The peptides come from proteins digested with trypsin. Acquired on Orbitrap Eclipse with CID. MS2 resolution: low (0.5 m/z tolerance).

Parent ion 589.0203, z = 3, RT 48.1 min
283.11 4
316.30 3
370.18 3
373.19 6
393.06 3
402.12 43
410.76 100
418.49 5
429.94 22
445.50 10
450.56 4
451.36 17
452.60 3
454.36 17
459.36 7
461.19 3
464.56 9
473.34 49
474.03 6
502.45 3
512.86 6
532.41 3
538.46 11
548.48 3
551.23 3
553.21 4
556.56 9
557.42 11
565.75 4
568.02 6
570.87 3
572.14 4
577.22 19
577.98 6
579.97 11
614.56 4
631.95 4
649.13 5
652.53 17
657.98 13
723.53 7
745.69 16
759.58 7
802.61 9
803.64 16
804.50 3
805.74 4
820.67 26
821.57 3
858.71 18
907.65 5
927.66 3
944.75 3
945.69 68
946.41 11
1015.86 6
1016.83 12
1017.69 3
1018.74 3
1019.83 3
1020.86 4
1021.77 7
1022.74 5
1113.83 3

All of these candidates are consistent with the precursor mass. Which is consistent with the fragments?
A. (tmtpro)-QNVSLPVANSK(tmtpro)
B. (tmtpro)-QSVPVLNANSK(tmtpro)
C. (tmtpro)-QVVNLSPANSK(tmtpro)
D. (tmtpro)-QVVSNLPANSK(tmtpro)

The answer is C, (tmtpro)-QVVNLSPANSK(tmtpro).

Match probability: 0.99
Ion assignments: 451.36 (y1), 538.46 (y2), 652.53 (y3), 723.53 (y4), 820.67 (y5), 410.76 (y5(2+)), 907.65 (y6), 454.36 (y6(2+)), 1020.86 (y7), 568.02 (y8(2+)), 532.41 (b2), 745.69 (b4), 858.71 (b5), 429.94 (b5(2+)), 945.69 (b6), 473.34 (b6(2+)), 1113.83 (b8), 557.42 (b8(2+)), 802.61 (y5-H2O), 803.64 (y5-NH3), 402.12 (y5-H2O(2+)), 445.50 (y6-H2O(2+)), 464.56 (b6-H2O(2+)), 657.98 (b10(2+) or y10-H2O(2+)), 804.50 (y5-NH3 M+1), 821.57 (y5 M+1)